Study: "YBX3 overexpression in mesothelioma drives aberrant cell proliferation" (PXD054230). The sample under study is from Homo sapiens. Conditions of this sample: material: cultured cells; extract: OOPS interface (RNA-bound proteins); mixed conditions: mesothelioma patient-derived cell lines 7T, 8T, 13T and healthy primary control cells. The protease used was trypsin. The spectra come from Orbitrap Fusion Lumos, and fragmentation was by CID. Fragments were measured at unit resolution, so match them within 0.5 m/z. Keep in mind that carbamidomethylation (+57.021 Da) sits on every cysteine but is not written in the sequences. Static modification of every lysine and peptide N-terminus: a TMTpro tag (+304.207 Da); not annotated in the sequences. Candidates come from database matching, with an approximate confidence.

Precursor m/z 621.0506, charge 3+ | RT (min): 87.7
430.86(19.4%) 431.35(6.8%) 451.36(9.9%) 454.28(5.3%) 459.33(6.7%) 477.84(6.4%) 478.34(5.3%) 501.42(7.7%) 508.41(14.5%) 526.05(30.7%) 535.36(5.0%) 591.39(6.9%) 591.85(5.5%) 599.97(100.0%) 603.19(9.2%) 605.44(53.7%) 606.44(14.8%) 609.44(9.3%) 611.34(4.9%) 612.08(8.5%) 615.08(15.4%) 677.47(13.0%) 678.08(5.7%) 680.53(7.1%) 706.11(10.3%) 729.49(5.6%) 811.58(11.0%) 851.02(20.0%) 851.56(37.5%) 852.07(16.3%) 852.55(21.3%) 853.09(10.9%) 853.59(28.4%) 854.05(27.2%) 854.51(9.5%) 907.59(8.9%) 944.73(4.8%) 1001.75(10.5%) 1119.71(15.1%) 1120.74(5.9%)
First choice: VVKDMATGK
Est. probability: 99%
Close rivals: -
PTMs: only the fixed ones
Molecular formula: C64[13C]21H148N14[15N]6O22S
Theoretical neutral mass: 1860.1324 Da
Intensity explained: 22%
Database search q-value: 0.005
Explained peaks: 526.05 = b4++, 615.08 = p-H2O+++, 508.41 = y2, 677.47 = b7++, 811.58 = y5, 706.11 = b8++, 451.36 = y1, 609.44 = y3, 907.59 = a3, 680.53 = y4, 729.49 = y8++